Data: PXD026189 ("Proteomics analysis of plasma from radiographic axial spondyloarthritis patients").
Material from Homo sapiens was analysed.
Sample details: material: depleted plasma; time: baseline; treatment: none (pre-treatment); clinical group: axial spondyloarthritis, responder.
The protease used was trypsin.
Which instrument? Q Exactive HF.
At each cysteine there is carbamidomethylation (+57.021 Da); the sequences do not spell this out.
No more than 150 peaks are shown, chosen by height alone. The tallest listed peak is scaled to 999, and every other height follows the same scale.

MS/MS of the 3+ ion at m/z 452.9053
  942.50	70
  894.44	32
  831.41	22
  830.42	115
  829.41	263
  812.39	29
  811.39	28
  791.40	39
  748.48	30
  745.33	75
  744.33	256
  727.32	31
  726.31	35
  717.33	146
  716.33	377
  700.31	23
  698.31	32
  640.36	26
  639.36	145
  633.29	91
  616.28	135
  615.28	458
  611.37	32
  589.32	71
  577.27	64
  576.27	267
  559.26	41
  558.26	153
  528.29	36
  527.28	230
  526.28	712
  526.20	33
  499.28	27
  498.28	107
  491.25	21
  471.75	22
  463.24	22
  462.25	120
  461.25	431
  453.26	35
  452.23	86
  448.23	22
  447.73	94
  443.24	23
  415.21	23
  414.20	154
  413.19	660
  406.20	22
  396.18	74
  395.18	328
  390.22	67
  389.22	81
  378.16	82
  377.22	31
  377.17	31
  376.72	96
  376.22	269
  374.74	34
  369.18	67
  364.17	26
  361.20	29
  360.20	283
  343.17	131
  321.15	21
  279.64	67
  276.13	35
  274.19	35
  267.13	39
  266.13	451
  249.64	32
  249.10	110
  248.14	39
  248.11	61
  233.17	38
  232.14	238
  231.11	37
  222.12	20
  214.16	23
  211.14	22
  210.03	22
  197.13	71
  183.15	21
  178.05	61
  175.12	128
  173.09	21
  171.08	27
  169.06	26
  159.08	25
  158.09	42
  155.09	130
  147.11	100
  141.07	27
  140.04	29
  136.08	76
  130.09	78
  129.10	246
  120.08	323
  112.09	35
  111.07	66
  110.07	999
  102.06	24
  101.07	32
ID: KKHEWANSATGK
ID confidence: 0.85
Elemental formula: C59H93N19O18
Theoretical neutral mass: 1355.6946 Da
Intensity explained: 17%
Backbone bonds with an ion: 4 of 11
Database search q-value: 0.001
Protein match: Histone H2B.N (H2BN1, P0DW85)
Protein positions: 24-35
Protein's organism: Homo sapiens
Precursor neutral mass: 1355.694 Da
Residues whose order the peaks leave open: H3-N7, A9-G11
Peak assignments:
  102.06 imm. E
  110.07 imm. H
  111.07 imm. H M+1
  129.10 b2++
  130.09 y1-NH3
  147.11 y1
  376.22 y4
  377.22 y4 M+1
  447.73 b7++
  448.23 b7++ M+1
  463.24 y5
  491.25 b8++
  894.44 b7